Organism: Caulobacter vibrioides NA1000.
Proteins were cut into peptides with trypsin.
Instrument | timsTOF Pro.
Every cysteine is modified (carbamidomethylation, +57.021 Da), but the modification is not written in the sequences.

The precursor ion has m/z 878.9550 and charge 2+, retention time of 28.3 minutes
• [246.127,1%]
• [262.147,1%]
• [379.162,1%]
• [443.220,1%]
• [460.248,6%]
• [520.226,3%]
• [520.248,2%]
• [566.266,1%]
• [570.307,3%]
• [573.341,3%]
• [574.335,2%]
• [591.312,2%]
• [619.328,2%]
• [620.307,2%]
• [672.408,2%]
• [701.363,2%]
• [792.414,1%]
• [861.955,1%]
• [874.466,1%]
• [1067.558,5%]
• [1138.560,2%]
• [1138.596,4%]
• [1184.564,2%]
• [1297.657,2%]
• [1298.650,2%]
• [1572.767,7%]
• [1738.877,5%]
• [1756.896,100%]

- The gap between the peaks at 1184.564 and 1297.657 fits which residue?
  Delta = 113.093; match: leucine or isoleucine (L/I) (residue mass 113.084).

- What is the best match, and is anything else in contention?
  AIGDYVAGSNHVLPTSR (99%)

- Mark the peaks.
  y2 262.15
y4 460.25
y5 573.34
y6 672.41
y10 1067.56
y11 1138.60
y12++ 619.33
y15 1572.77
b5 520.25
b12 1184.56
b13 1297.66
y4-NH3 443.22
p 1756.90
b13 isotope 1298.65

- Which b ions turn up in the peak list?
  b5, b12 and b13.

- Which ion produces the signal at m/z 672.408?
  The peak at m/z 672.408 is assigned to y6, which represents the last 6 residues (VLPTSR), charge 1+.